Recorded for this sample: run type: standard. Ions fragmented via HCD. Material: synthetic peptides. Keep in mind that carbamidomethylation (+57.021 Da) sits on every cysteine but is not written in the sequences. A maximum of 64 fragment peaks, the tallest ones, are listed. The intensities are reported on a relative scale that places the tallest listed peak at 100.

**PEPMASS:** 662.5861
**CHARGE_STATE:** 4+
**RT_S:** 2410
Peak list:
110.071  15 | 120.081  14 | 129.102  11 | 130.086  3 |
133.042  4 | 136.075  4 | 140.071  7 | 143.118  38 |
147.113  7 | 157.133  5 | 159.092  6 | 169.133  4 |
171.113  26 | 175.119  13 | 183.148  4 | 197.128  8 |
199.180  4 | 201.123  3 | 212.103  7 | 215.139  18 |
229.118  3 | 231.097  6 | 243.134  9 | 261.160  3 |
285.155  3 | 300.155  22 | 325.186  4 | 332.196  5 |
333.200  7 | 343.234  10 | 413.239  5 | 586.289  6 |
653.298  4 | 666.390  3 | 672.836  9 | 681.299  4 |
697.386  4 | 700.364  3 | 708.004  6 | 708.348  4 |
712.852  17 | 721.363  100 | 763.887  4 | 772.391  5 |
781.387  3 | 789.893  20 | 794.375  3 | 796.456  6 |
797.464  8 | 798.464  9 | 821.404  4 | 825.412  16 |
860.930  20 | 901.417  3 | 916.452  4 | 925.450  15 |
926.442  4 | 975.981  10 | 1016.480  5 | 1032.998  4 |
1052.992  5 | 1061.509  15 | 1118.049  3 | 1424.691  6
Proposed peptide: AVEILGNTEAAHPPSPIRCCWLR
How sure: confident
Alternatives: none found
Elemental formula: C115H183N35O33S2 | Calculated monoisotopic mass: 2646.3159 Da | Bonds covered: 13 of 22 | Observed mass: 2646.315 Da | Order taken from the database: A1-V2, P14-L22
Fragment assignments: 110.07 Imm-H, 133.04 Imm-C(cam), 143.12 a2, 159.09 Imm-W, 171.11 b2, 175.12 y1, 201.12 VE-28 internal, 215.14 EI-28 internal, 229.12 VE internal, 231.10 TE internal, 243.13 EI internal, 285.16 LGN internal, 300.16 b3, 413.24 b4, 672.84 y10^2+, 697.39 b7, 708.00 y18^3+, 712.85 y11-17^2+, 721.36 y11^2+, 789.89 y12^2+, 825.41 y13^2+, 860.93 y14^2+, 916.45 y15-18^2+, 925.45 y15^2+, 975.98 y16^2+, 1033.00 y17^2+, 1052.99 y18-17^2+, 1061.51 y18^2+, 1118.05 y19^2+, 1424.69 y11-17